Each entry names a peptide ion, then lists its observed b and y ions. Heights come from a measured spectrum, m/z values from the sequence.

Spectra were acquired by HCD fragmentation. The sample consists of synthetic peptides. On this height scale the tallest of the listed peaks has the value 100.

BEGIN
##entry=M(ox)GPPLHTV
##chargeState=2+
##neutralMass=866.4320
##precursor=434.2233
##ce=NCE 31
          MZ        int %   Annotation
--------------------------------------
     110.071           69        imm H
     118.086            6           y1
     205.064           48           b2
     219.134           42           y2
     283.668            2         y5++
     302.117           12           b3
     325.160            7         b6++
     332.195           42         y6++
     356.193           60           y3
     375.684            3         b7++
     399.170            4           b4
     469.277            8           y4
     512.254           25           b5
     566.330           85           y5
     649.313            4           b6
     663.382          100           y6
     720.404           22           y7
END

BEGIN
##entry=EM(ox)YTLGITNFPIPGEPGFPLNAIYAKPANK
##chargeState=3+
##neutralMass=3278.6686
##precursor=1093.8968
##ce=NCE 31
          MZ        int %   Annotation
--------------------------------------
     147.113           13           y1
     261.156           15           y2
     277.085           38           b2
     396.224           16         y7++
     429.246          100           y4
     440.149           21           b3
     541.196           12           b4
     557.341           21           y5
     628.378           12           y6
     650.375           10        y12++
     711.302           13           b6
     791.441           46           y7
     800.946           51        y15++
     824.386           25           b7
     904.525           11           y8
     942.504           67        y18++
     975.562           14           y9
    1121.107            9        y21++
    1186.545            7          b10
    1299.742           41          y12
    1396.682            7          b12
    1600.885           39          y15
    1884.001           22          y18
END

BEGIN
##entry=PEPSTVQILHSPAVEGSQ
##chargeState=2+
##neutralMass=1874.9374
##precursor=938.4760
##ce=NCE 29
          MZ        int %   Annotation
--------------------------------------
     147.076           97           y1
     227.103          100           b2
     234.108           37           y2
     291.130           22           y3
     411.187            7           b4
     420.173           38           y4
     512.235            7           b5
     519.241           21           y5
     611.304           11           b6
     679.359           16        b13++
     687.331           58           y7
     774.363           33           y8
     793.415           18        b15++
     825.428           44        y16++
     852.446           24           b8
     865.441           17        b17++
     911.422           42           y9
     965.530           13           b9
    1024.506           27          y10
    1102.589           19          b10
    1137.590           16          y11
    1189.621           32          b11
    1265.648           22          y12
    1357.711           15          b13
    1364.717           12          y13
    1456.779           17          b14
    1465.765           10          y14
    1585.822           12          b15
    1649.849           35          y16
END

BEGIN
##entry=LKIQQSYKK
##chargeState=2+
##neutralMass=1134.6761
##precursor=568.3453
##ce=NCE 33
          MZ        int %   Annotation
--------------------------------------
     147.113           25           y1
     242.186           31           b2
     275.208           13           y2
     355.270           15           b3
     438.271            6           y3
     447.756            6         y7++
     483.329            2           b4
     511.803           41         y8++
     525.303           11           y4
     611.388            2           b5
     653.362           13           y5
     698.420            2           b6
     781.420           33           y6
     861.483            5           b7
     894.504          100           y7
     989.578            9           b8
    1022.599            7           y8
END

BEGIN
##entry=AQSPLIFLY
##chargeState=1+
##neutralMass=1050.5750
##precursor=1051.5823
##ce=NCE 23
          MZ        int %   Annotation
--------------------------------------
     287.135            3           b3
     295.165            2           y2
     442.234            1           y3
     497.272           17           b5
     555.318            5           y4
     610.356           98           b6
     757.424           81           b7
     765.455           59           y6
     852.487           40           y7
     870.508          100           b8
END

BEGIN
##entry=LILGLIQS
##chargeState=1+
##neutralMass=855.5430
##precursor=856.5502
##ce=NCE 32
          MZ        int %   Annotation
--------------------------------------
     227.175           27           b2
     234.108           14           y2
     340.259            7           b3
     347.193            6           y3
     397.281          100           b4
     510.365           42           b5
     623.449            5           b6
     630.382            2           y6
     751.508            4           b7
END

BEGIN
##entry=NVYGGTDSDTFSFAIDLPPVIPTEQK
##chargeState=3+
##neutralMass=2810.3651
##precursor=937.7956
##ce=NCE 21
          MZ        int %   Annotation
--------------------------------------
     214.119            6           b2
     275.171            2           y2
     377.182            5           b3
     504.790           94         y9++
     602.314           22           y5
     715.398            5           y6
     911.520            9           y8
    1008.572          100           y9
    1010.406            3          b10
    1121.656            7          y10
    1157.475            4          b11
    1236.683           13          y11
    1244.507            4          b12
    1349.767            3          y12
    1391.575            3          b13
    1462.612           13          b14
    1690.723           11          b16
    1803.807           13          b17
END